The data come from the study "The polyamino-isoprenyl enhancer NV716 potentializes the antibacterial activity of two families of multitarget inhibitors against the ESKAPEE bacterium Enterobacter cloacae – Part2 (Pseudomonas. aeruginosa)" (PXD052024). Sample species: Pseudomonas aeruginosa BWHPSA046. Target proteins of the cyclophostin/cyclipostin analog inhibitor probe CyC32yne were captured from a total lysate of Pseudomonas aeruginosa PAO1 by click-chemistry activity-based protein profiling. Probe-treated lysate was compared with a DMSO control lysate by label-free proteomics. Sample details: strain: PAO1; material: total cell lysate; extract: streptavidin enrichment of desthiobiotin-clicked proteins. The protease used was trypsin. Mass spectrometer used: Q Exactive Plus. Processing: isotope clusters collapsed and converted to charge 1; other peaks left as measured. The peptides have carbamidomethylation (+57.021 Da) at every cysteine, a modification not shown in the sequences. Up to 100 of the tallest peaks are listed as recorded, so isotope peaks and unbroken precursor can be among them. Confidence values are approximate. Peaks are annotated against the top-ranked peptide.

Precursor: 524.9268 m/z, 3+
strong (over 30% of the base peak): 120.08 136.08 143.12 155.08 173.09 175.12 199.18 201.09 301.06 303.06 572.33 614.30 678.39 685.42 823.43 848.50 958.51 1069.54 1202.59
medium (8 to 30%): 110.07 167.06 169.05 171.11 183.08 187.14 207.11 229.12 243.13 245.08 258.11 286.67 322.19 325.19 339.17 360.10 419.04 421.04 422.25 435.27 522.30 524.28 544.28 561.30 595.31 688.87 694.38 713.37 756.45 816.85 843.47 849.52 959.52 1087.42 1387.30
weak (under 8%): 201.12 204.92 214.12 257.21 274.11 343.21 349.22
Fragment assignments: 175.12: y1, 322.19: y2, 435.27: y3, 572.33: y4, 286.67: y4^2+, 685.42: y5, 343.21: y5^2+, 756.45: y6, 843.47: y7, 422.25: y7^2+, 958.51: y8, 544.28: y9^2+, 1202.59: y10, 201.09: b2, 258.11: b3, 1069.54: y9-H2O, 713.37: y13-H2O^2+, 183.08: b2-H2O, 173.09: a2, 143.12: internal GL-CO, 171.11: internal GL, 201.12: internal LD-CO, 229.12: internal LD, 245.08: internal DE, 360.10: internal DED, 110.07: imm(H), 120.08: imm(F)
Proposed peptides:
1) EAGLDEDSAIHLFR (prob. 99%)
Share of listed intensity explained: 54%
Backbone bonds with an ion: 12 of 13
Neutral mass: 1571.759 Da